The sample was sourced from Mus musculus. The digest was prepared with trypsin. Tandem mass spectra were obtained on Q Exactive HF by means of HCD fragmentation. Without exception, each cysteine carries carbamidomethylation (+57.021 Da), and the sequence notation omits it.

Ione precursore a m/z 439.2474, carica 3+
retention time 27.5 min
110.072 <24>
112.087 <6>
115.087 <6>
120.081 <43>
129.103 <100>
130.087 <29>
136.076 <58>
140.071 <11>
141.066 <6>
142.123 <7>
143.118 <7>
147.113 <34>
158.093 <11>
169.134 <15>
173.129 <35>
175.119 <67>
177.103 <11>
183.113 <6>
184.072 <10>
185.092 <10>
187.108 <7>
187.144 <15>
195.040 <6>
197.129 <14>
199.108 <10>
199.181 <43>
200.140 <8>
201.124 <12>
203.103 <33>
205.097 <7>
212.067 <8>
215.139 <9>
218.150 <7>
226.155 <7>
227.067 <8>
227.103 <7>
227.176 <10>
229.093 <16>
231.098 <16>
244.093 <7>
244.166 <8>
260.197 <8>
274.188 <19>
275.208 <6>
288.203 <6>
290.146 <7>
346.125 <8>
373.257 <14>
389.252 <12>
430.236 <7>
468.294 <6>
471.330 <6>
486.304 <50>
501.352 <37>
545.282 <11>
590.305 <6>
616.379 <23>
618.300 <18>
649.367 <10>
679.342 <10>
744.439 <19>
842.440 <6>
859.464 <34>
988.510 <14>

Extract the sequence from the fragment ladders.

For precursor m/z 439.2474 and charge 3+: neutral mass 1314.720 Da.

y ions read from the C-terminal end; the starting point is water plus a proton (19.018):
y1 175.119: +156.101 = R
y2 274.188: +99.069 = V
y3 373.257: +99.069 = V
y4 501.352: +128.095 = K
y5 616.379: +115.027 = D
y6 744.439: +128.060 = Q
y7 859.464: +115.025 = D
y8 988.510: +129.046 = E
Whole peptide (MH+) minus the last y ion: 327.22 = an unread stretch

What the steps support is (327.22 Da)EDQDKVVR; they leave the rest open.

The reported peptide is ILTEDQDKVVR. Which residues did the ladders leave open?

327.22 = ILT (calculated 327.216)
Whole peptide: calculated 1314.714 Da, measured 1314.720.

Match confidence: 0.99
Fragment matches:
112.087 immonium R-NH3
158.093 y1-NH3
175.119 y1
199.181 a2
227.176 b2
274.188 y2
346.125 internal TED
373.257 y3
430.236 y7^2
501.352 y4
545.282 y9^2
616.379 y5
744.439 y6
842.440 y7-NH3
859.464 y7
988.510 y8